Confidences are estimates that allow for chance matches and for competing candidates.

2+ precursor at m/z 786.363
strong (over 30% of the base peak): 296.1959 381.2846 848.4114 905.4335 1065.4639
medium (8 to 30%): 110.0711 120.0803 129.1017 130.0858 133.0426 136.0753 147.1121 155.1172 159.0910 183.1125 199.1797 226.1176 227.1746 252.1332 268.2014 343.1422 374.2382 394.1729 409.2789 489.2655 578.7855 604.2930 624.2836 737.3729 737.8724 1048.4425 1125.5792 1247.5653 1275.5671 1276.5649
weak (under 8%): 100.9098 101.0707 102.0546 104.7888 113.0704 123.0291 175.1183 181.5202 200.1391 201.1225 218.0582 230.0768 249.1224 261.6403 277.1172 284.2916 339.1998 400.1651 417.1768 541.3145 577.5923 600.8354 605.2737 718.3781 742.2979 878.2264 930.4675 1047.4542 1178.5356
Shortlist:
#1 LLS[Phospho]LC[Carbamidomethyl]GPFDDNIK | confident
Chemical formula: C66H107N16O24PS | Intensity explained: 61% | Bond coverage: 9 of 12
Identified fragments: 120.08: imm. F; 129.10: y_1-18; 130.09: y_1-17; 133.04: imm. C(cam); 147.11: y_1; 199.18: a_2; 218.06: internal C[Carbamidomethyl]G; 227.17: b_2; 230.08: internal DN; 296.20: b_3-98; 374.24: y_3; 394.17: b_3; 409.28: b_4-98; 417.18: internal GPFD; 489.27: y_4; 604.29: y_5; 624.28: y_11-98^2; 737.37: precursor-98^2; 737.87: precursor-98^2 iso1; 848.41: y_7; 905.43: y_8; 1047.45: y_9-18; 1048.44: y_9-17; 1065.46: y_9; 1247.57: y_11-98

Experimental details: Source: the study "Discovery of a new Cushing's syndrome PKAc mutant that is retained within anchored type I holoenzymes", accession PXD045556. The study's record names Escherichia coli and Homo sapiens. Sample conditions: material: purified recombinant PKA catalytic subunit; genotype: PKAc W196G; method: nano-LC C18, Orbitrap Fusion, HCD DDA.